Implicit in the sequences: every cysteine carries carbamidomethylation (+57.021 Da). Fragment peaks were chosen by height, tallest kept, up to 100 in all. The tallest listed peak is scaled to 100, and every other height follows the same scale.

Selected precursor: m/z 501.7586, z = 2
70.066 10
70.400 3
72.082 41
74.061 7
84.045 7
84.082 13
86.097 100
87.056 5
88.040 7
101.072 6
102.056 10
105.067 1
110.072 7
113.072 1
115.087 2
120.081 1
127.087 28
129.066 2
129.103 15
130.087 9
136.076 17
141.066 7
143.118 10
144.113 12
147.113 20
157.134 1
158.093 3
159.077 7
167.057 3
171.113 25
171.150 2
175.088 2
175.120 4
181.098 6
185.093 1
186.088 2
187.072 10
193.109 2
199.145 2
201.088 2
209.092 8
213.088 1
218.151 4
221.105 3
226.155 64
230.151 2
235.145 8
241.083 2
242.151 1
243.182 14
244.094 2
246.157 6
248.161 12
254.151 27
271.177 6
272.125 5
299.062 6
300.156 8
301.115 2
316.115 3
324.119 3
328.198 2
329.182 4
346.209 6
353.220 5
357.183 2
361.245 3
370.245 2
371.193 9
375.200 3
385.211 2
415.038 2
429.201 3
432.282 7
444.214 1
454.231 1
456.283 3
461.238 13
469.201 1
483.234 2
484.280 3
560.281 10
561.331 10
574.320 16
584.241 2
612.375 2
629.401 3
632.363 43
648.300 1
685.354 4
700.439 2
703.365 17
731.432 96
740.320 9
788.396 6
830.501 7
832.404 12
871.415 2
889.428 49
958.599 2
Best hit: LGEELDQAK, 99%
Chemical formula: C42H71N11O17
Theoretical neutral mass: 1001.5029 Da
Mass error: -0.3 ppm
Explained intensity: 38%
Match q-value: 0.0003
Protein's organism: Enterobacter cloacae
Neutral mass: 1001.503 Da
Order taken from the database: none
Peak labels:
84.045  imm(E-H2O)
84.082  imm(K-NH3)
86.097  imm(L/I)
88.040  imm(D)
101.072  imm(Q)
102.056  imm(E)
129.103  y1-H2O
130.087  y1-NH3
143.118  a2
147.113  y1
171.113  b2
218.151  y2
300.156  b3
316.115  int GEE
328.198  y3-H2O
329.182  y3-NH3
346.209  y3
429.201  b4
444.214  y4-NH3
461.238  y4
574.320  y5
685.354  y6-H2O
703.365  y6
832.404  y7
871.415  y8-H2O
889.428  y8

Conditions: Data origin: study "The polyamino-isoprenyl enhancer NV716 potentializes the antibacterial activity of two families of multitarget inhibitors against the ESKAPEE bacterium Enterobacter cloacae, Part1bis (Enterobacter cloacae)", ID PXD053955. Sample from Enterobacter cloacae. The sample: strain: ATCC 23355; material: cell lysate; extract: streptavidin enrichment of click-labelled proteins. Peptides were generated by digestion with trypsin. Mass spectrometer: Q Exactive Plus. Fragment m/z values are singly charged equivalents where a charge could be assigned, and as recorded otherwise.